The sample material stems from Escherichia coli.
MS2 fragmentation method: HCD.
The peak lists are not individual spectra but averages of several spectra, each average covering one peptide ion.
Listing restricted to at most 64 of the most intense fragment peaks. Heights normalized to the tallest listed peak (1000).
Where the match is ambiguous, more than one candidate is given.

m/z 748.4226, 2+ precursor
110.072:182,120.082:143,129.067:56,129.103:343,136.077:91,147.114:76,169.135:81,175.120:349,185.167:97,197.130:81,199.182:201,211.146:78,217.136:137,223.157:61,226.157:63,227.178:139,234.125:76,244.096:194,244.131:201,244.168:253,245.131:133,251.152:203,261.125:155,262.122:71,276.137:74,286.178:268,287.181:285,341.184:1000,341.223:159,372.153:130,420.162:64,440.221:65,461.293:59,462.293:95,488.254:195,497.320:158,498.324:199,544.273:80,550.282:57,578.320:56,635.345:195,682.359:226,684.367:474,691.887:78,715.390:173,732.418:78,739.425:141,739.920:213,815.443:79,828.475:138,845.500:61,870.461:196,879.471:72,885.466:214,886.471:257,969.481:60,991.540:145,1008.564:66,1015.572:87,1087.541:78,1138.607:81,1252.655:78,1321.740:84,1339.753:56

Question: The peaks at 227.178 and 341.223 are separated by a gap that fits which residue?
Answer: The interval measures 114.045 and matches asparagine (N), residue mass 114.043.

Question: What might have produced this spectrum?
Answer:
#1 LLNFYISSNLRR, probability 99%

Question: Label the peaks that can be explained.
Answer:
mz,ion
120.08,imm F
136.08,imm Y
175.12,y1
199.18,a2
227.18,b2
341.22,b3
578.32,y9++
635.35,y10++
691.89,y11++
715.39,y6-NH3
732.42,y6
739.43,p-H2O++
739.92,p-NH3++
828.48,y7-NH3
845.50,y7
991.54,y8-NH3
1008.56,y8
1138.61,y9-NH3
1252.66,y10-NH3
1321.74,b11

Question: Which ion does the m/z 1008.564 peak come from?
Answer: Ion y8 is the peak at m/z 1008.564: the last 8 residues (YISSNLRR), charge 1+.

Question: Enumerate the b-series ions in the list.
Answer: b2, b3 and b11.

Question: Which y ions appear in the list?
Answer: y1, y6, y7, y8, y9, y10 and y11.

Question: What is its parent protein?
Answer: Pantothenate kinase (coaA, P0A6I3), residues 61 to 72.